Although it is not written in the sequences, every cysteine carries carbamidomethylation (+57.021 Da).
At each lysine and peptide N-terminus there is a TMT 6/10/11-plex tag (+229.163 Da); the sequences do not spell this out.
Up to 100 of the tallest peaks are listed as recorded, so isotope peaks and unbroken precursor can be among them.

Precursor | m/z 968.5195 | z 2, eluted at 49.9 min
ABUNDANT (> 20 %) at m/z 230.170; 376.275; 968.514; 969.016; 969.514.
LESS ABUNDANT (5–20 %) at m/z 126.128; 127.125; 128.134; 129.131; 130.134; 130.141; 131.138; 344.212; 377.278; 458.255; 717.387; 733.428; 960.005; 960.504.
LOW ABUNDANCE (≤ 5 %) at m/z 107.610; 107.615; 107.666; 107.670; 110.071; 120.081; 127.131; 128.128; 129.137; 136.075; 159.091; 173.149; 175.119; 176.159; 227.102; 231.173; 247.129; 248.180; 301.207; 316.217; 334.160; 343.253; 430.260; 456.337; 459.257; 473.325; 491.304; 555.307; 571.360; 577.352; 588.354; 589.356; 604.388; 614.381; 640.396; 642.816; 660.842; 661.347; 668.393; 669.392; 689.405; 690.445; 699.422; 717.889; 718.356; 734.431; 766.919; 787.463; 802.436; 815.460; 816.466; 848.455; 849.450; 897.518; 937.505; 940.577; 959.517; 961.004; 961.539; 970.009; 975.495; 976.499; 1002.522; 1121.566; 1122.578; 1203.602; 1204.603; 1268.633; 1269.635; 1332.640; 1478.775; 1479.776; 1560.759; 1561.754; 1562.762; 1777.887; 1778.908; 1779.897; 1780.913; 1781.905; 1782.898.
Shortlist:
#1 NNPLFCLDEIDK 0.99
Calculated monoisotopic mass: 1935.0177 Da
Precursor error: +3.5 ppm
Cleavages seen: 11 of 11
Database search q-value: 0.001
Source protein: Lon protease (lon, A0ABX6NC79)
Organism: Oceanidesulfovibrio marinus
Precursor neutral mass: 1935.024 Da
Marked peaks:
968.51 prec^2+
969.02 prec^2+ isotope
969.51 prec^2+ 2nd isotope
376.28 y1
230.17 tag ion
130.13 tag reporter
127.13 tag reporter
126.13 tag reporter
458.26 b2
131.14 tag reporter
128.13 tag reporter
130.14 tag reporter
129.13 tag reporter
960.01 prec-NH3^2+
960.50 prec-NH3^2+ isotope
344.21 b1
733.43 y4
377.28 y1 isotope
668.39 b4
1478.78 y10
815.46 b5
1560.76 b11
491.30 y2
1203.60 b8
961.00 prec-NH3^2+ 2nd isotope
1561.75 b11 isotope
430.26 a2
1121.57 y7
1479.78 y10 isotope
604.39 y3
1268.63 y8
816.47 b5 isotope
1204.60 b8 isotope
848.46 y5
959.52 prec-H2O^2+
975.50 b6
1122.58 y7 isotope
961.54 y6
734.43 y4 isotope
1562.76 b11 2nd isotope
976.50 b6 isotope
127.13 tag reporter
129.14 tag reporter
555.31 b3
1332.64 b9
1269.64 y8 isotope
787.46 a5
128.13 tag reporter
316.22 a1
459.26 b2 isotope
120.08 F immonium
640.40 a4
231.17 tag ion isotope
970.01 prec^2+ 3rd isotope
669.39 b4 isotope

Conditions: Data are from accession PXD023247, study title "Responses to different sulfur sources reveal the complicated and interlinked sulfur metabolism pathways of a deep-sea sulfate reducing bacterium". In terms of species, the sample is from Oceanidesulfovibrio marinus. Recorded for this sample: run type: fraction series; strain: CS1; material: cells. enzyme=trypsin. Recorded with HCD fragmentation (instrument: Q Exactive Plus).